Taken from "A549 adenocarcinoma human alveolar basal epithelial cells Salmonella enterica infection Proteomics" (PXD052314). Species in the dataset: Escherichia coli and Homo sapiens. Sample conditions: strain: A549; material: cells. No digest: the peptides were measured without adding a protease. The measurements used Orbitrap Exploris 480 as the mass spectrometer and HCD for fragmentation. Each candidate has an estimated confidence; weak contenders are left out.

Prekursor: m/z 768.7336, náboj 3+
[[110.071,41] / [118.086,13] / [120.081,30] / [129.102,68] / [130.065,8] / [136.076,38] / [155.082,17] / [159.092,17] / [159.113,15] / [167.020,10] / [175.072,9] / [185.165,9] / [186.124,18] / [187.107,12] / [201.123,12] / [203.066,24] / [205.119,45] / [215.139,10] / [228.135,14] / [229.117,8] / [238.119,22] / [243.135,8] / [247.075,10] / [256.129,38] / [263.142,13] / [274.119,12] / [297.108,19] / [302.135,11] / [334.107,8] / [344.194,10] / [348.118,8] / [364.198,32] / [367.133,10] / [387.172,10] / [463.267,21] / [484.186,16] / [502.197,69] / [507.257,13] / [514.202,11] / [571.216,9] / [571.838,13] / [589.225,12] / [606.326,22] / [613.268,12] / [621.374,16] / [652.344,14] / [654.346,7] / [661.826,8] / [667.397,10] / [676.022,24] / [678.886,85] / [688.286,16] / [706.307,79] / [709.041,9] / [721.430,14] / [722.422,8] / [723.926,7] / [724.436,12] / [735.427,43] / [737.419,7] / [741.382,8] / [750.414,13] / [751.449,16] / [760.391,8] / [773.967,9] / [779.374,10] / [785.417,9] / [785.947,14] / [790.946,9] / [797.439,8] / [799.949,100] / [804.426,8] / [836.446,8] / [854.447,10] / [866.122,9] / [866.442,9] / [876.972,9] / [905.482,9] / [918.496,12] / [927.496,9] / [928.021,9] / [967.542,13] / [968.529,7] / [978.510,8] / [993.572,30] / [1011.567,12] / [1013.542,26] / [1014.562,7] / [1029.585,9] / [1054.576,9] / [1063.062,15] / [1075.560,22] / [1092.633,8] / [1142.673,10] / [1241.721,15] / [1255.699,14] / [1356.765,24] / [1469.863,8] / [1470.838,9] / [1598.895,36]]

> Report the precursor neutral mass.
2303.179 Da. Working: subtract the proton mass 1.00728 from the m/z, then multiply by 3.

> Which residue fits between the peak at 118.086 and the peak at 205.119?
Between the peaks lies a gap of 87.033, matching serine (S), for which the residue mass is 87.032.

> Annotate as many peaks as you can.
799.949 is b15++, 678.886 is b13++, 706.307 is y7+, 502.197 is int PGTMD, 205.119 is y2+, 735.427 is b14++, 136.076 is Y immonium, 256.129 is int PGT, 1598.895 is b15+, 1356.765 is b13+, 606.326 is b6+, 238.119 is int PGT-H2O, 621.374 is b12++, 118.086 is y1+, 507.257 is b5+, 571.838 is b11++, 589.225 is int PGTMDS, 1011.567 is b10-H2O+, 187.107 is y2-H2O+, 918.496 is b18-H2O++, 302.135 is y3-H2O+, 1142.673 is b11+, 387.172 is int PGTM, 344.194 is b4+, 1029.585 is b10+, 790.946 is b15-H2O++, 334.107 is int MDS, 1469.863 is b14+

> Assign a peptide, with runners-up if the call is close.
{"TGGKYVPRAVLVDLEPGTMDSV": "99%"}

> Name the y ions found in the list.
y1, y2 and y7.

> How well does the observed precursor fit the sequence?
The calculated m/z is 768.7350, so the error is -1.8 ppm.